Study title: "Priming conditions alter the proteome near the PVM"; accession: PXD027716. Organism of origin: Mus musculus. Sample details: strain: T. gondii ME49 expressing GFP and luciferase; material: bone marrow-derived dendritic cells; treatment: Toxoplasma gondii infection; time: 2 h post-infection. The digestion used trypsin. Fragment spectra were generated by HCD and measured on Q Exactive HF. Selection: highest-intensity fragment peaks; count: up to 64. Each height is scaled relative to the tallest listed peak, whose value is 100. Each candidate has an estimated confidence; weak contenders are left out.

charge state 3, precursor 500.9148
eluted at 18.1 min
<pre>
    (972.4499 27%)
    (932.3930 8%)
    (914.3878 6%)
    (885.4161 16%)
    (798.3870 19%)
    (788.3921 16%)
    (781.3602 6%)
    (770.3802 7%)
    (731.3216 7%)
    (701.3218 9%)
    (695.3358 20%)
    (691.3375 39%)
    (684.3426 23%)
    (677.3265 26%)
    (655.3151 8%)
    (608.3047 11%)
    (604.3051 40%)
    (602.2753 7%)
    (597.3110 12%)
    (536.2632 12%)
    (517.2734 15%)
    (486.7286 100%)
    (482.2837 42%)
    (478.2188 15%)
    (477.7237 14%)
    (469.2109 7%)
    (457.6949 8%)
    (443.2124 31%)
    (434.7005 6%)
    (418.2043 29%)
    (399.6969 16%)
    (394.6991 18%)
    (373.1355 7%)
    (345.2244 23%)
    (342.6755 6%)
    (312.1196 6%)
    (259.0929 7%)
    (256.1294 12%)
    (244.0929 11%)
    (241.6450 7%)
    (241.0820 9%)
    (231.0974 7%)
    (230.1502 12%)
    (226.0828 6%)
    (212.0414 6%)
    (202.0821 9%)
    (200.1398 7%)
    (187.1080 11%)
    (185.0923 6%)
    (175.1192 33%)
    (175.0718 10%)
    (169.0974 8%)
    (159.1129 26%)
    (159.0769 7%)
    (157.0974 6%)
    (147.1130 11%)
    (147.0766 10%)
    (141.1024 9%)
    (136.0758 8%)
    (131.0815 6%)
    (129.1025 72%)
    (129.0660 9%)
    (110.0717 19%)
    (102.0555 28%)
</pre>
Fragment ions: {"175.1192": "y1 +R", "418.2043": "y3 +QD", "517.2734": "y4 +V", "604.3051": "y5 +S", "691.3375": "y6 +S", "788.3921": "y7 +P", "394.6991": "y7++", "259.0929": "b2 +EE", "770.3802": "y7-H2O", "241.0820": "b2-H2O", "312.1196": "b3-H2O", "608.3047": "b6-H2O", "695.3358": "b7-H2O", "102.0555": "a1", "231.0974": "a2", "256.1294": "int. PAS"}
Interpretation: EEAKPASPSSVQDR
How sure: confident, 99%
PTMs: none; Molecular formula: C61H101N19O25; Monoisotopic mass: 1499.7216 Da; Precursor error: +0.6 ppm; Explained intensity: 29%; Bonds covered: 7 of 13; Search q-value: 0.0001; Source protein: Transport and Golgi organization protein 1 homolog (Mia3, Q8BI84); Protein positions: 1909-1922; Species: Mus musculus; Precursor neutral mass: 1499.723 Da; Order not shown by the fragments: A3-S7, Q12-D13
Likely interfering peptide: TKNEEENSVSSNSDHGLR/4 at m/z 501.48, with b2 230.1502, y3 345.2244, y4 482.2837, y5 597.3110, b5 602.2753, y6 684.3426, b6 731.3216, y7 798.3870, y8 885.4161, b8 932.3930, y9 972.4499